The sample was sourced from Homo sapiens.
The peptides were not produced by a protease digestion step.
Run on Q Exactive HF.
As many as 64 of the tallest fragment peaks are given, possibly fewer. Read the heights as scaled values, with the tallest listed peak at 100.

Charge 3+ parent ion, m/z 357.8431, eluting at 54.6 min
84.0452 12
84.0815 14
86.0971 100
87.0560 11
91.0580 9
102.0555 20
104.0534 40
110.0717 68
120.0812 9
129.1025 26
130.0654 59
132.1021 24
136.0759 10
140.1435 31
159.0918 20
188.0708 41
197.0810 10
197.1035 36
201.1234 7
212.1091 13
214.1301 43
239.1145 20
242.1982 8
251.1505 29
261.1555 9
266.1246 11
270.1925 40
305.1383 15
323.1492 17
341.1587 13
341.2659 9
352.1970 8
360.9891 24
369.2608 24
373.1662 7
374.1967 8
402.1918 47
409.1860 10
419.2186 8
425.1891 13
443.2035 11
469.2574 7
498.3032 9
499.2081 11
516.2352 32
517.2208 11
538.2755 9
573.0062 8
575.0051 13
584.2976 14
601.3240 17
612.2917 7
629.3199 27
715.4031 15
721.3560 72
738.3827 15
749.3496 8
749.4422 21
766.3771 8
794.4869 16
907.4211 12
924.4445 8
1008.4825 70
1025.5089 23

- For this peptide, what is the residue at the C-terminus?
  Tryptophan (W).

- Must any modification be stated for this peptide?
  No, none.

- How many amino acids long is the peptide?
  It contains 9 residues.

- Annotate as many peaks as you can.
  86.0971 immonium L/I; 87.0560 immonium N; 104.0534 immonium M; 110.0717 immonium H; 159.0918 immonium W; 197.1035 b2-NH3; 214.1301 b2; 352.1970 internal LHT; 374.1967 a4; 402.1918 b4; 425.1891 y3-H2O; 443.2035 y3; 499.2081 b5-NH3; 516.2352 b5; 538.2755 y4-H2O; 601.3240 a6; 612.2917 b6-NH3; 629.3199 b6; 738.3827 a7; 749.3496 b7-NH3; 766.3771 b7

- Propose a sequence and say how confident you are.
  - GRMGNLHTW [high, 99%]